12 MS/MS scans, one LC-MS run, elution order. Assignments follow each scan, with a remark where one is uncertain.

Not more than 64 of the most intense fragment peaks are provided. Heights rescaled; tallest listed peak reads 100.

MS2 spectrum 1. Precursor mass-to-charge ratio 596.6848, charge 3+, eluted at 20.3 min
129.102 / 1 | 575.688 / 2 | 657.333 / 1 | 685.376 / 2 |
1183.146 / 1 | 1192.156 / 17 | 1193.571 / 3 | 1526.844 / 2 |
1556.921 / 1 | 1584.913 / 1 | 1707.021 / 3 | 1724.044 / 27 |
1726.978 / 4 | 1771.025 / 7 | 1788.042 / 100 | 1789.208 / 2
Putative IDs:
  RM(+15.99)KKVRGTAKANVGAGK (confidence 0.60)
Neutral mass: 1787.033 Da
Fragment assignments:
  129.102 y1-H2O
  1556.921 a15
  1584.913 b15
  1788.042 prec

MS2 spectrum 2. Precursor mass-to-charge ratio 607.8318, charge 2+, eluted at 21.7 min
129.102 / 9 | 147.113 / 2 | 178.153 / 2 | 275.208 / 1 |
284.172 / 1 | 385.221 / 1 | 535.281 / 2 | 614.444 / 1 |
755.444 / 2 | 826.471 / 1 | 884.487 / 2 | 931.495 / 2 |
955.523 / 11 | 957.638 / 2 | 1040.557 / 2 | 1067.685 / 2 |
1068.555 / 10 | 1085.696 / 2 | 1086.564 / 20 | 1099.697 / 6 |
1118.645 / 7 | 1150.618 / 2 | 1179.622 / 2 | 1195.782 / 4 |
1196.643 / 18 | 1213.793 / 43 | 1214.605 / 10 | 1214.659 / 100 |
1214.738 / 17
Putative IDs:
  KMAEEKLTHK (confidence 0.99)
Modifications: none | Precursor mass error: +0.1 ppm | Neutral mass: 1213.649 Da | Order taken from the database: E5-L7
Fragment assignments:
  129.102 y1-H2O
  147.113 y1
  284.172 y2
  385.221 y3
  755.444 y6
  884.487 y7
  931.495 b8
  955.523 y8
  1040.557 a9
  1068.555 b9
  1086.564 y9
  1214.659 prec

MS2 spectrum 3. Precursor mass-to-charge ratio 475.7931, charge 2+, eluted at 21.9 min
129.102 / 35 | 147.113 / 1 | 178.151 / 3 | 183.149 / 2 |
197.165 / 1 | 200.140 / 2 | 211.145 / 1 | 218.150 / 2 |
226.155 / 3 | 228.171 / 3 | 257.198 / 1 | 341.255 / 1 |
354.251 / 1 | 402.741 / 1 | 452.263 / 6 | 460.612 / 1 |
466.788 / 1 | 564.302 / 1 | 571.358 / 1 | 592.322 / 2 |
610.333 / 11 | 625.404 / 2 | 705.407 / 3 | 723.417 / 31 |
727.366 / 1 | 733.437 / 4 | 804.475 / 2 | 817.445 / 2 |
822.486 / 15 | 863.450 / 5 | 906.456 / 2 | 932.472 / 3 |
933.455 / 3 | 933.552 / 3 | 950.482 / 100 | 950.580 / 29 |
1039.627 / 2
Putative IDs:
  KVIGTPHAK (confidence 0.99)
Modifications: none | Precursor mass error: +0.8 ppm | Neutral mass: 949.572 Da | Order taken from the database: G4-T5, P6-H7
Fragment assignments:
  129.102 y1-H2O
  147.113 y1
  200.140 y2-H2O
  211.145 b2-NH3
  218.150 y2
  228.171 b2
  341.255 b3
  402.741 b8^2
  452.263 y4
  466.788 prec-H2O^2
  592.322 y6-H2O
  610.333 y6
  705.407 y7-H2O
  723.417 y7
  733.437 b7
  804.475 b8
  822.486 y8
  950.580 prec

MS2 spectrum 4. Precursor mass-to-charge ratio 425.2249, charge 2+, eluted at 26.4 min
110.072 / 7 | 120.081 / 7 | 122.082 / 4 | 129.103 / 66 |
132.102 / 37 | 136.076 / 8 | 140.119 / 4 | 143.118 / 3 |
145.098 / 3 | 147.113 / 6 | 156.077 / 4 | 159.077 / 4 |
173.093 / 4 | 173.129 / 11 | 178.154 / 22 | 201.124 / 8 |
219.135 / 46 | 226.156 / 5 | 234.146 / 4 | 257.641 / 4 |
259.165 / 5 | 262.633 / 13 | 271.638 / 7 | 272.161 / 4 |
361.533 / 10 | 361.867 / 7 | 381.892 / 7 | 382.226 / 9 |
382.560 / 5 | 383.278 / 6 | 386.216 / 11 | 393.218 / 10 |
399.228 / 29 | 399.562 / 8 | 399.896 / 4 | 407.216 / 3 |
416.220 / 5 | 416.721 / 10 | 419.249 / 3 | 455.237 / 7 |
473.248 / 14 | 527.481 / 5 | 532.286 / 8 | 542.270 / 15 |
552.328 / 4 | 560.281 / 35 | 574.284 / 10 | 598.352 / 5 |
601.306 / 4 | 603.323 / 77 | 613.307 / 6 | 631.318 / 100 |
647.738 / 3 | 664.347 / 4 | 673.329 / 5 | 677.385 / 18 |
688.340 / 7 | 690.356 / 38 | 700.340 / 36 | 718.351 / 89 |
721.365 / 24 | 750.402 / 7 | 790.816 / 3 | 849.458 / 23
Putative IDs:
  RTQSSASL (confidence 0.99)
Modifications: none | Precursor mass error: +0.1 ppm | Neutral mass: 848.435 Da | Order taken from the database: R1-Q3
Fragment assignments:
  132.102 y1
  159.077 int(SA)
  201.124 y2-H2O
  219.135 y2
  271.638 b5-H2O^2
  272.161 y3-H2O
  386.216 b3
  416.220 prec-H2O^2
  455.237 b4-H2O
  473.248 b4
  532.286 a5
  542.270 b5-H2O
  560.281 b5
  574.284 y6-H2O
  603.323 a6
  613.307 b6-H2O
  631.318 b6
  690.356 a7
  700.340 b7-H2O
  718.351 b7

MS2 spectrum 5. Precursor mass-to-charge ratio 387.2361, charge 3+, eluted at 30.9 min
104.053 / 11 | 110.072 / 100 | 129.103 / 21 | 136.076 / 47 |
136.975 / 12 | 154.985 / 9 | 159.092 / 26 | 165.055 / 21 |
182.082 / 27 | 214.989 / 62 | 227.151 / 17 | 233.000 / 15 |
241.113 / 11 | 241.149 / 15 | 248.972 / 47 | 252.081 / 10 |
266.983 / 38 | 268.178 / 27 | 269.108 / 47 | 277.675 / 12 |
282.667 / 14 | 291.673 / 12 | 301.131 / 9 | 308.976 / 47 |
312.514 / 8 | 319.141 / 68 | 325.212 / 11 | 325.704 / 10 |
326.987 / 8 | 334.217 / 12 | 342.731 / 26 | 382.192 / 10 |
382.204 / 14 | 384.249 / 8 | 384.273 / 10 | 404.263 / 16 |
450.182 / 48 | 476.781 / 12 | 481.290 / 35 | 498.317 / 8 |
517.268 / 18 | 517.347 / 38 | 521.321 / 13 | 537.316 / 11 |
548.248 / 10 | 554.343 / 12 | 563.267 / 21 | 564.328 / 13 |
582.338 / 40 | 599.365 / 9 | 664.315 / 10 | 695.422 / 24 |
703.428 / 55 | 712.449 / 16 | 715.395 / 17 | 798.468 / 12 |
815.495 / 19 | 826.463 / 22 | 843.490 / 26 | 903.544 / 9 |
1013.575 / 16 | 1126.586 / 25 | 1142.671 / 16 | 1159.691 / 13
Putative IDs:
  KQSIWIRTK (confidence 0.90)
Modifications: none | Precursor mass error: -0.7 ppm | Neutral mass: 1158.686 Da | Order taken from the database: K1-Q2, S3-I4, R7-K9
Fragment assignments:
  129.103 y1-H2O
  159.092 Imm-W
  404.263 y3
  517.347 y4
  703.428 y5
  903.544 y7
  1159.691 prec
Apparently also in the isolation window: KRVNTLMHY/3 at m/z 387.88, with y1 182.082, y2 319.141, b3 384.273, y3 450.182, b4 498.317, y4 563.267, b5 599.365, y5 664.315, b6 712.449, b7 843.490

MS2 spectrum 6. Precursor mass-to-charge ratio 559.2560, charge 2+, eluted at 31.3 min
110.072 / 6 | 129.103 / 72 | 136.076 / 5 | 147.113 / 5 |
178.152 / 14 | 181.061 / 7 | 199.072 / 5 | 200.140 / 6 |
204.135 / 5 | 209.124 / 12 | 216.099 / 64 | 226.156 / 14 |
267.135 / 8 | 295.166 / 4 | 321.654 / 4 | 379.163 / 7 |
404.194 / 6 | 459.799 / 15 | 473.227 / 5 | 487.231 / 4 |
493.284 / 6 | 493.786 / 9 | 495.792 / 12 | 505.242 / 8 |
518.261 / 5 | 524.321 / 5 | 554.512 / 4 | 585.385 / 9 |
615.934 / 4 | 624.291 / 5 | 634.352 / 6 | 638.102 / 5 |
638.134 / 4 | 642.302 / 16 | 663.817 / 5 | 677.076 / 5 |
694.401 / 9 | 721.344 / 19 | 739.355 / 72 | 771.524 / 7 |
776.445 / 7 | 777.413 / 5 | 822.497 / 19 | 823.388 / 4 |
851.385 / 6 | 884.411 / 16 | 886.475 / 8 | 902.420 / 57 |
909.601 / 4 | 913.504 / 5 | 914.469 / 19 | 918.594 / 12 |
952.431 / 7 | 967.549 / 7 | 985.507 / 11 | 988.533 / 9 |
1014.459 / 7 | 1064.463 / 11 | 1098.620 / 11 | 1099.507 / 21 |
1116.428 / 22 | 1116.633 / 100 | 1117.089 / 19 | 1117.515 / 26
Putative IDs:
  SQYPHTHTF (confidence 0.99)
Modifications: none | Precursor mass error: -1.3 ppm | Neutral mass: 1116.497 Da | Order taken from the database: S1-Q2
Fragment assignments:
  110.072 Imm-H
  136.076 Imm-Y
  199.072 b2-NH3
  216.099 b2
  267.135 y2
  321.654 y5^2
  379.163 b3
  404.194 y3
  473.227 int(PHTH)
  487.231 y4-H2O
  505.242 y4
  624.291 y5-H2O
  642.302 y5
  721.344 y6-H2O
  739.355 y6
  823.388 a7
  851.385 b7
  884.411 y7-H2O
  902.420 y7
  952.431 b8
  1117.515 prec

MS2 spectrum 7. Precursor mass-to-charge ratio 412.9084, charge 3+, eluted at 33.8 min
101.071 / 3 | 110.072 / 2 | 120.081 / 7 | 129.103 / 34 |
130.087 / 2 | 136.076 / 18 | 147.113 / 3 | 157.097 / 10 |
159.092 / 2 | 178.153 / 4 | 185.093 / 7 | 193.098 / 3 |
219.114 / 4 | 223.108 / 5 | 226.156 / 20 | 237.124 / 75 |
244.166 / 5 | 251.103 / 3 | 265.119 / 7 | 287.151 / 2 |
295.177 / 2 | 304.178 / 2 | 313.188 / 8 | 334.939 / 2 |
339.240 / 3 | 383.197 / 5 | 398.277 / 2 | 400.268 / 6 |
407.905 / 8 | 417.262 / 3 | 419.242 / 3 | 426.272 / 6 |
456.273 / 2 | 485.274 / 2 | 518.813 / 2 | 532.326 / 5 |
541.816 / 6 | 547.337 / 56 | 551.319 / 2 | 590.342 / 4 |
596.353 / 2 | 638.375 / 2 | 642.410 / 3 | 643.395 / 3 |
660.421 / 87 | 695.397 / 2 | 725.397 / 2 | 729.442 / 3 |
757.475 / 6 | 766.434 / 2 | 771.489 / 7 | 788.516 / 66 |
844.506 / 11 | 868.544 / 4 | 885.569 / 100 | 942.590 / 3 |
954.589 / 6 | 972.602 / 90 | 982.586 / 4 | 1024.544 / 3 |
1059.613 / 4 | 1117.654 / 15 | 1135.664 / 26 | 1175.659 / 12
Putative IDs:
  TYSPKIFRPK (confidence 0.99)
Modifications: none | Precursor mass error: +0.6 ppm | Neutral mass: 1235.703 Da | Order taken from the database: none
Fragment assignments:
  120.081 Imm-F
  129.103 y1-H2O
  130.087 y1-NH3
  136.076 Imm-Y
  147.113 y1
  157.097 int(SP-CO)
  185.093 int(SP)
  223.108 int(YS-CO)
  226.156 y2-H2O
  237.124 a2
  244.166 y2
  251.103 int(YS)
  265.119 b2
  295.177 int(SPK-H2O)
  304.178 int(FR)
  313.188 int(SPK)
  339.240 int(PKI)
  400.268 y3
  417.262 int(IFR)
  426.272 int(SPKI)
  547.337 y4
  642.410 int(PKIFR)
  643.395 y5-NH3
  660.421 y5
  771.489 y6-NH3
  788.516 y6
  868.544 y7-NH3
  885.569 y7
  954.589 y8-H2O
  972.602 y8
  1117.654 y9-H2O
  1135.664 y9

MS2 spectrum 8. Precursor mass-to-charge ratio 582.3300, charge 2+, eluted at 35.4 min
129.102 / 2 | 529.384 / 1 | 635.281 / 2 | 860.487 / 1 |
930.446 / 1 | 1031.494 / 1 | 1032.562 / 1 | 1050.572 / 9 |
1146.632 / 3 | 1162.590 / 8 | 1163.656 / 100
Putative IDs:
  FRSEDIKRL (confidence 0.90)
Modifications: none | Precursor mass error: -0.4 ppm | Neutral mass: 1162.645 Da | Order taken from the database: F1-R2, S3-D5, I6-R8
Fragment assignments:
  529.384 y4
  635.281 b5
  860.487 y7
  1032.562 b8
  1163.656 prec

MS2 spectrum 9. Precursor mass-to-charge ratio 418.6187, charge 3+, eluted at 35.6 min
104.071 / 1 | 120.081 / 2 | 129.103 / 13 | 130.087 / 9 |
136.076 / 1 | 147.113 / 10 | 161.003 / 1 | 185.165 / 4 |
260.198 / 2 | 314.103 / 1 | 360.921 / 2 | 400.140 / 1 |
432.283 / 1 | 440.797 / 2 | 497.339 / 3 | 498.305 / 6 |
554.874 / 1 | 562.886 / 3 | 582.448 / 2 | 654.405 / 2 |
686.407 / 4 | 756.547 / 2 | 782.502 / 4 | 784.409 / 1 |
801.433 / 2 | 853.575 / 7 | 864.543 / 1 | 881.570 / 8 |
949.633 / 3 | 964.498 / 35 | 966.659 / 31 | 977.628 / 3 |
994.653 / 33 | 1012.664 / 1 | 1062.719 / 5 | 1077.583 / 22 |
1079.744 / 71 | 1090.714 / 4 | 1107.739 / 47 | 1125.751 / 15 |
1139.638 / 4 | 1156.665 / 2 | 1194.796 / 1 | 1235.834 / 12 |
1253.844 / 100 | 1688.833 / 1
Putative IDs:
  RLLDRKVLLK (confidence 0.99)
Modifications: none | Precursor mass error: -0.0 ppm | Neutral mass: 1252.834 Da | Order taken from the database: R1-D4
Fragment assignments:
  129.103 y1-H2O
  130.087 y1-NH3
  147.113 y1
  260.198 y2
  432.283 b7-H2O^2
  498.305 b4
  654.405 b5
  756.547 y6
  782.502 b6
  853.575 a7
  864.543 b7-NH3
  881.570 b7
  966.659 a8
  977.628 b8-NH3
  994.653 b8
  1079.744 a9
  1090.714 b9-NH3
  1107.739 b9
  1253.844 prec

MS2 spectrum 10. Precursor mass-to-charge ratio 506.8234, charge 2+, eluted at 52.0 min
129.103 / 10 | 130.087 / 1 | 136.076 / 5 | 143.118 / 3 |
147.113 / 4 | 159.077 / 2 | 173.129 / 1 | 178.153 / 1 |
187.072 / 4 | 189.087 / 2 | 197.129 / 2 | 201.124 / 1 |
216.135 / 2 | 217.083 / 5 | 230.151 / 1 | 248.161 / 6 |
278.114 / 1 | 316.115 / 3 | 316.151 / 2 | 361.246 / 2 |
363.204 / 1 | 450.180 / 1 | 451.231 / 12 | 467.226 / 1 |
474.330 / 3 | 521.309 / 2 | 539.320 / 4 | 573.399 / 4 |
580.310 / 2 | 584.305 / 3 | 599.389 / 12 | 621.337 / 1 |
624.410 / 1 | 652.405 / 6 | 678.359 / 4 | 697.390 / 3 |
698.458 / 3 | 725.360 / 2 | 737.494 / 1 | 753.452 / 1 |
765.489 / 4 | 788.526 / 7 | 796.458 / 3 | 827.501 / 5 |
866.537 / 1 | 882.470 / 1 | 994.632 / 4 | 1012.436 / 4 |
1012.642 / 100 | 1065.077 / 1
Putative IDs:
  (-17.03)-QISKVIITK (confidence 0.99)
Modifications: cyclisation to pyroglutamate on the N-terminus | Precursor mass error: -0.6 ppm | Neutral mass: 1011.632 Da | Order taken from the database: Q1-I2, S3-K4
Fragment assignments:
  129.103 y1-H2O
  130.087 y1-NH3
  147.113 y1
  197.129 a2
  230.151 y2-H2O
  248.161 y2
  361.246 y3
  474.330 y4
  521.309 b5-H2O
  539.320 b5
  573.399 y5
  624.410 a6
  652.405 b6
  737.494 a7
  765.489 b7
  788.526 y7
  866.537 b8
  1012.642 prec

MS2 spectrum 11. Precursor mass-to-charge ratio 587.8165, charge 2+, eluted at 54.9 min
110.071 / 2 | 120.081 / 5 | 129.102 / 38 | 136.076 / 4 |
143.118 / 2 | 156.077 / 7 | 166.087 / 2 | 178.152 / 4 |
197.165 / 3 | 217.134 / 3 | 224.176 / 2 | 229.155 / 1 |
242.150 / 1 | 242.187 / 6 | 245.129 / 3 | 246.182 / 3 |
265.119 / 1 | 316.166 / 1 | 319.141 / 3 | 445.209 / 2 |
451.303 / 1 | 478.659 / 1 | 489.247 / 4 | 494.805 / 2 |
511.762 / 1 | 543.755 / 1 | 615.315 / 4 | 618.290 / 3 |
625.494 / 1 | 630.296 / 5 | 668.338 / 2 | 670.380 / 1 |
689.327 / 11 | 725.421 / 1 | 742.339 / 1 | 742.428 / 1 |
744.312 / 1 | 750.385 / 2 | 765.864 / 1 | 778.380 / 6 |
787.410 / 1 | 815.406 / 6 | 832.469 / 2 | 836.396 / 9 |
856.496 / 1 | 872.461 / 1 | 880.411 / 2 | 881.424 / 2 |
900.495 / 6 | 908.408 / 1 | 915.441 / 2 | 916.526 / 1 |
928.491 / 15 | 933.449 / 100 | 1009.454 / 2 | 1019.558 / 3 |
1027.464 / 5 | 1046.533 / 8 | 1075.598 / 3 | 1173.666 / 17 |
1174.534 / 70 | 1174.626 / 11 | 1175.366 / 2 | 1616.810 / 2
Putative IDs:
  KLPFAEGLYH (confidence 0.99)
Modifications: none | Precursor mass error: +0.2 ppm | Neutral mass: 1173.618 Da | Order taken from the database: G7-L8
Fragment assignments:
  110.071 Imm-H
  120.081 Imm-F
  136.076 Imm-Y
  156.077 y1
  217.134 int(PF-CO)
  224.176 b2-H2O
  242.187 b2
  245.129 int(PF)
  316.166 int(PFA)
  319.141 y2
  445.209 int(PFAE)
  489.247 y4
  615.315 int(PFAEGL)
  618.290 y5
  689.327 y6
  836.396 y7
  856.496 b8
  915.441 y8-H2O
  933.449 y8
  1019.558 b9
  1046.533 y9
  1174.626 prec

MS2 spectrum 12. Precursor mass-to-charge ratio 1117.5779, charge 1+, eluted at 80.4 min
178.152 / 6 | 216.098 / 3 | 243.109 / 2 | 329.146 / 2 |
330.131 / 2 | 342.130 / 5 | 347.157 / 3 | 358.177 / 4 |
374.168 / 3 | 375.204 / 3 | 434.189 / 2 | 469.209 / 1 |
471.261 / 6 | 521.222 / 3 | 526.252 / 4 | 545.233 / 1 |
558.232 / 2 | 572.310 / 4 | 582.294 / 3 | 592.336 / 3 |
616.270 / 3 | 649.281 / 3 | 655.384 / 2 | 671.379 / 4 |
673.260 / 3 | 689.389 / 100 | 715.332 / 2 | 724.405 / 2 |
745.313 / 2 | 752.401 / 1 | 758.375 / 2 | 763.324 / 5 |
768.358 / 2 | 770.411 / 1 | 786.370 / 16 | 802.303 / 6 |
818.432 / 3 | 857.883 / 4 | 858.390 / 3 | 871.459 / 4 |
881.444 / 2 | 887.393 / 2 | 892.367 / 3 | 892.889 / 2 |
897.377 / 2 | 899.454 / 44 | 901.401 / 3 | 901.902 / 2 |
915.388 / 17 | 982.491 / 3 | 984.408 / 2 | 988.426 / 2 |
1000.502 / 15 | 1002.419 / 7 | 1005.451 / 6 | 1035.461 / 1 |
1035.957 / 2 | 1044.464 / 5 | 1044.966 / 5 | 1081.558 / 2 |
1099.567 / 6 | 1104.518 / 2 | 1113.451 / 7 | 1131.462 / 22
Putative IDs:
  ALDEPPYLTV (confidence 0.99)
Modifications: none | Precursor mass error: +0.3 ppm | Neutral mass: 1116.571 Da | Order taken from the database: A1-D3, P6-Y7
Fragment assignments:
  342.130 int(DEP)
  358.177 int(PPY)
  471.261 int(PPYL)
  526.252 b5
  572.310 int(PPYLT)
  592.336 y5
  671.379 y6-H2O
  689.389 y6
  758.375 a7
  768.358 b7-H2O
  786.370 b7
  818.432 y7
  871.459 a8
  881.444 b8-H2O
  899.454 b8
  982.491 b9-H2O
  1000.502 b9
  1099.567 prec-H2O

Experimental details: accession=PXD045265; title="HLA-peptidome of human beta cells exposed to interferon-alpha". Organism(s): Homo sapiens. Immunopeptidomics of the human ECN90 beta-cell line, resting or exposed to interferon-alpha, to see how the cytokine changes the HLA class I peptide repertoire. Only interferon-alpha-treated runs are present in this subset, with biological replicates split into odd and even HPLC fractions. Sample conditions: strain: ECN90 beta-cell line; material: pancreatic beta cells; treatment: interferon-alpha; fraction: odd HPLC fractions pool. The samples were not digested with a protease. Acquisition was done on Q Exactive HF.